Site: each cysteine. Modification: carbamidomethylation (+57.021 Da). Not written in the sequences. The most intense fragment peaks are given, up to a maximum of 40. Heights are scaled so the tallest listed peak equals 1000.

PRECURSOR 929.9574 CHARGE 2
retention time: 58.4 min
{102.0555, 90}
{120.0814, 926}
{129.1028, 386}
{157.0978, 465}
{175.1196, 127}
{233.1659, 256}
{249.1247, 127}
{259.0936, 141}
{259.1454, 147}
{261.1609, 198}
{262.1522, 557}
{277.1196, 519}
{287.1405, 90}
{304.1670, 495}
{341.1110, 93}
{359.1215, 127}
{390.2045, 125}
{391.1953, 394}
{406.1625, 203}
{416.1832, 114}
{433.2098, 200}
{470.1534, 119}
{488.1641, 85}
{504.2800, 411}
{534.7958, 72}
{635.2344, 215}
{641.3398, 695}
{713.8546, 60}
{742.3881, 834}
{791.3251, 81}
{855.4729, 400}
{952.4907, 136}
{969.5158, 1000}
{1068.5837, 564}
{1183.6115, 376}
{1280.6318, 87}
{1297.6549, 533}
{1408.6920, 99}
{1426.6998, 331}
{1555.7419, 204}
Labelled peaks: y8 at 969.52, immonium F at 120.08, y6 at 742.39, y5 at 641.34, y9 at 1068.58, y2 at 262.15, y11 at 1297.65, internal FE at 277.12, b2 at 304.17, b1 at 157.10, y4 at 504.28, y7 at 855.47, y3 at 391.20, a1 at 129.10, y10 at 1183.61, y12 at 1426.70, y13 at 1555.74, internal FEE at 406.16, b3 at 433.21, internal EE at 259.09, y8-NH3 at 952.49, internal END at 359.12, y1 at 175.12, internal FE-CO at 249.12, y12-H2O at 1408.69, internal END-H2O at 341.11, immonium E at 102.06, y11-NH3 at 1280.63, internal EEND at 488.16, b6 at 791.33, y9^2 at 534.80, y12^2 at 713.85
Best hit: (carb)-LFEENDVNLTHIESR
Chance of being right: 99%
Mods: carbamylation on the N-terminus
Error: +7.8 ppm
Share of listed intensity explained: 90%
Backbone bonds with an ion: 14 of 14
Source protein: Phenylalanine-4-hydroxylase (PAH, P00439)
Location: 54-68
Precursor neutral mass: 1857.900 Da

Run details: The sample under study is from Homo sapiens. Digested with trypsin. Fragmentation type: HCD.